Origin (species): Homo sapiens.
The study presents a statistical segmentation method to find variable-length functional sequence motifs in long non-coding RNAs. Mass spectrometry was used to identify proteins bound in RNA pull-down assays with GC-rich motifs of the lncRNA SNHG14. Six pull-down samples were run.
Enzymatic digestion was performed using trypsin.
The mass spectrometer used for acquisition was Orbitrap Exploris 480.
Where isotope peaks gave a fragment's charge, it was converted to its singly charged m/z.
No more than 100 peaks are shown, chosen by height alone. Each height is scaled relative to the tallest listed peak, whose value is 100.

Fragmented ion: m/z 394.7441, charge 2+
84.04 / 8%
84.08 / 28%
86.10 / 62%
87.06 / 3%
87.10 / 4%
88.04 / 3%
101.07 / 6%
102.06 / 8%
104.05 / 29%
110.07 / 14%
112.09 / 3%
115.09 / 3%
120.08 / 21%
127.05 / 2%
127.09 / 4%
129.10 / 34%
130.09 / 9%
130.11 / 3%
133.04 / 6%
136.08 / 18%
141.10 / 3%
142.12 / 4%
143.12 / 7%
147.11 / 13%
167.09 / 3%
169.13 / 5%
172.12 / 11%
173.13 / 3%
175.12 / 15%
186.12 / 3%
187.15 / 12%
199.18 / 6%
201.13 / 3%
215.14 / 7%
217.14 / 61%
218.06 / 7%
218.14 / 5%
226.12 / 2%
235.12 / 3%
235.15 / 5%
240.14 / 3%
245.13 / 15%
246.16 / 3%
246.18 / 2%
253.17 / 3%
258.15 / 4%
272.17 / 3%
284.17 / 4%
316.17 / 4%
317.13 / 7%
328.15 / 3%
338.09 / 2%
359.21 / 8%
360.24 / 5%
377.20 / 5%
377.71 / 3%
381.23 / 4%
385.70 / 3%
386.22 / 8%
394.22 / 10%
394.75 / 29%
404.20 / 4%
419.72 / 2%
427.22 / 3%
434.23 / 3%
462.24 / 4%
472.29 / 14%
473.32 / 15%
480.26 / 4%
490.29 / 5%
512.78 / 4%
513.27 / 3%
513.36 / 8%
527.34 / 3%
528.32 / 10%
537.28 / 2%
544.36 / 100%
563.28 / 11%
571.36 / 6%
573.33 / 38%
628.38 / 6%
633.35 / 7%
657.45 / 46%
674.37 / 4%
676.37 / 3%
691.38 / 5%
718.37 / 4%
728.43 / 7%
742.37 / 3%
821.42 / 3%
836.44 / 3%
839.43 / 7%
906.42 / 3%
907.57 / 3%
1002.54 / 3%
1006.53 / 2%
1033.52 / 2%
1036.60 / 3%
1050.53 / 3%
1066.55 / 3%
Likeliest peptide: MLAGRLK (uncertain, 60%)
Observed mass: 787.474 Da
Peak labels:
84.08 immonium K-NH3
86.10 immonium L/I
87.10 immonium L/I M+1
104.05 immonium M
112.09 immonium R-NH3
129.10 y1-H2O
130.09 y1-NH3
130.11 y1-H2O M+1
147.11 y1
217.14 a2
218.14 a2 M+1
245.13 b2
316.17 b3
394.75 prec^2
473.32 y4
527.34 y5-NH3
544.36 y5
657.45 y6